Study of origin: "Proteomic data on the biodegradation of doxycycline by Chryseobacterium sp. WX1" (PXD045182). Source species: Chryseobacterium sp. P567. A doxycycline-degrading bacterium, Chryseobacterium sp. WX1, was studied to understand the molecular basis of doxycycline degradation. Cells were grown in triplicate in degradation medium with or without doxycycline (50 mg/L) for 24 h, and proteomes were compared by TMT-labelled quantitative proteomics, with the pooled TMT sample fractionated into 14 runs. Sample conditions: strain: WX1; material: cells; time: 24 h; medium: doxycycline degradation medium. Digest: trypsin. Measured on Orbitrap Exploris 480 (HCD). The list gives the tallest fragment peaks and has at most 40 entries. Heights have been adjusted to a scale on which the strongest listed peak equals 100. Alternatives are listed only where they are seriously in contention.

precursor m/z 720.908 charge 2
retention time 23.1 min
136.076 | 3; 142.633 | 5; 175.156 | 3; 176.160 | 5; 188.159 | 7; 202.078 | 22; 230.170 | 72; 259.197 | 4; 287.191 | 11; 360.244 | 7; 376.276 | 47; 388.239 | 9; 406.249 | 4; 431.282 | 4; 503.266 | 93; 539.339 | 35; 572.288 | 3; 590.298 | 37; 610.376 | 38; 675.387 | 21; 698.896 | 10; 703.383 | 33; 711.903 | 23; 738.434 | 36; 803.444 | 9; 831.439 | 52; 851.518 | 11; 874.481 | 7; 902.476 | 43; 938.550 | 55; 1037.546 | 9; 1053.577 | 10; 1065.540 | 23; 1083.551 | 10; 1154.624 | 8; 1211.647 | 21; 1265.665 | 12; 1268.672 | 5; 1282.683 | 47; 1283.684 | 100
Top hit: [TMT6plex]-GTDSIQAYK[TMT6plex], 0.99
Matched intensity: 73%
Backbone bonds with an ion: 8 of 8
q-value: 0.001
Order not shown by the fragments: none
Assigned peaks:
b(3) 503.266
intact tag 230.170
y(6) 938.550
b(6) 831.439
y(1) 376.276
b(7) 902.476
y(3) 610.376
b(4) 590.298
y(4) 738.434
y(2) 539.339
b(5) 703.383
b(8) 1065.540
precursor-18^2 711.903
a(5) 675.387
b(1) 287.191
y(5) 851.518
y(7) 1053.577
a(8) 1037.546
a(6) 803.444
b(2) 388.239
y(8) 1154.624
a(2) 360.244
a(7) 874.481
a(1) 259.197
immonium Y 136.076
b(4)-18 572.288